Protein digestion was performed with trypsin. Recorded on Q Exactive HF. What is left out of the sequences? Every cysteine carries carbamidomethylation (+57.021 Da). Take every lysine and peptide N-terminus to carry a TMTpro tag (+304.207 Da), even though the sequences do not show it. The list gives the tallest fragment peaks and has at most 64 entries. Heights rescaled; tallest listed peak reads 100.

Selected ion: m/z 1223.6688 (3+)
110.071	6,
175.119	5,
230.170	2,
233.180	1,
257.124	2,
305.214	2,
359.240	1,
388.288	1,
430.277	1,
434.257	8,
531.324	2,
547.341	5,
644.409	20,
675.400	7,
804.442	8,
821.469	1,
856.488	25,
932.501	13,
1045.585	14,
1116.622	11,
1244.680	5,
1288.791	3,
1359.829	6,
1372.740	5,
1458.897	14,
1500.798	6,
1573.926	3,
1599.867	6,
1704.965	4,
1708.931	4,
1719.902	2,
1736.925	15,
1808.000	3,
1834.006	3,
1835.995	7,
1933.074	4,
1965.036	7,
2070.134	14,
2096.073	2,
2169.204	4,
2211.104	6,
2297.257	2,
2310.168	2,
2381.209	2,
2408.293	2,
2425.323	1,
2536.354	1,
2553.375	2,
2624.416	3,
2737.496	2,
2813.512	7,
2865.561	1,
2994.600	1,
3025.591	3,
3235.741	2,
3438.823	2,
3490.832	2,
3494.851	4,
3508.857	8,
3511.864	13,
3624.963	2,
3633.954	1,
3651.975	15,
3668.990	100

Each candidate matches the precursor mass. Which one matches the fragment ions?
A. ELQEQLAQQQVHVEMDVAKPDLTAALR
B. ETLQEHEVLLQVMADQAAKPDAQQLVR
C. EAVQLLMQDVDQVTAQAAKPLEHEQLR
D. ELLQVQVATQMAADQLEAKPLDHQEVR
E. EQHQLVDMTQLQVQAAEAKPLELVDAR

A (ELQEQLAQQQVHVEMDVAKPDLTAALR).

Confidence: 0.99
Assigned peaks: imm(H) 110.071, y1 175.119, internal QQ 257.124, tag ion 305.214, y3 359.240, y4 430.277, b1 434.257, y5 531.324, b2 547.341, y6 644.409, b3 675.400, b4 804.442, y8 856.488, b5 932.501, b6 1045.585, b7 1116.622, b8 1244.680, y9 1288.791, y10 1359.829, b9 1372.740, y11 1458.897, b10 1500.798, y12 1573.926, b11 1599.867, y13 1704.965, a12 1708.931, b12-NH3 1719.902, b12 1736.925, a13 1808.000, y14 1834.006, b13 1835.995, y15 1933.074, b14 1965.036, y16 2070.134, b15 2096.073, y17 2169.204, b16 2211.104, y18 2297.257, b17 2310.168, b18 2381.209, y19-NH3 2408.293, y19 2425.323, y20-NH3 2536.354, y20 2553.375, y21 2624.416, y22 2737.496, b19 2813.512, y23 2865.561, y24 2994.600, b21 3025.591, y26 3235.741, precursor 3668.990